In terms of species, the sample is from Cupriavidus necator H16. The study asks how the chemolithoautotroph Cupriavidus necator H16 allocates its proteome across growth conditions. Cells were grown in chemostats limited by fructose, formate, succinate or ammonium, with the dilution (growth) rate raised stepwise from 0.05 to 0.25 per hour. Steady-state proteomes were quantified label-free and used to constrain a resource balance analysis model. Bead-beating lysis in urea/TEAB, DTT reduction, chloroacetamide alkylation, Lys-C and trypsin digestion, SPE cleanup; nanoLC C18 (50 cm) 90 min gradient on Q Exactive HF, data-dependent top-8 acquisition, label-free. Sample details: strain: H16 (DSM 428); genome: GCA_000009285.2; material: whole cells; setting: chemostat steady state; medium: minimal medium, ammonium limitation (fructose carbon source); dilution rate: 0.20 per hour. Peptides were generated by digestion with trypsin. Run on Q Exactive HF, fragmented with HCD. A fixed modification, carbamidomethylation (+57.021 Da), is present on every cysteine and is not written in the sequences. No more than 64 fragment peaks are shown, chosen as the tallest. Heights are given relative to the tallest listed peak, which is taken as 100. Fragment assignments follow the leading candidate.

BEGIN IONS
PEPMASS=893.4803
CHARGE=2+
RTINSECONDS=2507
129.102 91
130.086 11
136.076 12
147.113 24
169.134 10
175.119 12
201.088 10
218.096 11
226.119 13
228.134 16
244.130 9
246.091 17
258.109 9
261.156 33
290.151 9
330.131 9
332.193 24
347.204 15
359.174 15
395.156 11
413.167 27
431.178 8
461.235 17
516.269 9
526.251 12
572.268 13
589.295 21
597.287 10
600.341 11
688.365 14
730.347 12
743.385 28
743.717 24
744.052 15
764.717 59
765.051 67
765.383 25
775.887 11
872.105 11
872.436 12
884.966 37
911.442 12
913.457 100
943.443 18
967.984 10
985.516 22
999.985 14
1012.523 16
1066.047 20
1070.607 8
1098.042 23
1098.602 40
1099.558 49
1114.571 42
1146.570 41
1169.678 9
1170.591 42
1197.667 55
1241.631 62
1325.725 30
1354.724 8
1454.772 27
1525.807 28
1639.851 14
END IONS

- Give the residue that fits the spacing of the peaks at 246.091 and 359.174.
  The spacing comes out at 113.083. That corresponds to leucine or isoleucine (L/I), residue mass 113.084.

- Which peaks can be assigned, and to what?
  147.11: y1 +K, 261.16: y2 +N, 332.19: y3 +A, 461.24: y4 +E, 589.30: y5 +Q, 688.37: y6 +V, 600.34: y10^2, 246.09: b2 +NM, 359.17: b3 +L, 743.39: b6 +IDR, 872.44: b7 +E, 985.52: b8 +L, 1098.60: b9 +L, 1197.67: b10 +V, 1325.73: b11 +Q, 1454.77: b12 +E, 1525.81: b13 +A, 1639.85: b14 +N, 129.10: y1-H2O, 130.09: y1-NH3, 244.13: y2-NH3, 572.27: y5-NH3, 218.10: a2, 1070.61: a9, 1169.68: a10, 884.97: precursor-NH3^2

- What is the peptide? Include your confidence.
  1) NMLIDRELLVQEANK: 0.99

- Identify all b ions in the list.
  b2, b3, b6, b7, b8, b9, b10, b11, b12, b13 and b14.

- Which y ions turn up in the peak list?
  y1, y2, y3, y4, y5, y6 and y10.

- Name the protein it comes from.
  peptidylprolyl isomerase (H16_A1514, Q0KBH5), residues 60 to 74.